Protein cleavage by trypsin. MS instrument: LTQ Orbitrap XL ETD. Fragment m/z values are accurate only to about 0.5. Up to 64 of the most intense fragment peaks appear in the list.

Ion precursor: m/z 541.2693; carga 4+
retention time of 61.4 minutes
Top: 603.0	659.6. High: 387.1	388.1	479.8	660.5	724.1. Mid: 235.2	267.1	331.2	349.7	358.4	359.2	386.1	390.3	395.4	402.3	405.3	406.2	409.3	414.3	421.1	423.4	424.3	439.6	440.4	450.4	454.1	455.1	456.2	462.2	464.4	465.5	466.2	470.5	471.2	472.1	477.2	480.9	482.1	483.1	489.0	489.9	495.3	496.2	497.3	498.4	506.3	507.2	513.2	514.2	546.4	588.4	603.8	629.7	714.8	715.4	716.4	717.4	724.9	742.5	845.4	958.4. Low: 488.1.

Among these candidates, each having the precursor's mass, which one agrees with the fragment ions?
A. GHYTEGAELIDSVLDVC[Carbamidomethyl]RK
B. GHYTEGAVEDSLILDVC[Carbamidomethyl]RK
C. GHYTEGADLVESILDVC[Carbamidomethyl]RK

GHYTEGAELIDSVLDVC[Carbamidomethyl]RK, labeled A. Ion types: b and y; matched: 17 for A, 8 for B and 9 for C.

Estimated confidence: secure
Fragment annotation: {"b8²⁺": 423.4, "b9²⁺": 479.8, "y8²⁺": 489.0, "y9²⁺": 546.4, "b5": 588.4, "y10²⁺": 603.0, "y11²⁺": 659.6, "b7": 716.4, "y12²⁺": 724.1, "b8": 845.4, "b9": 958.4}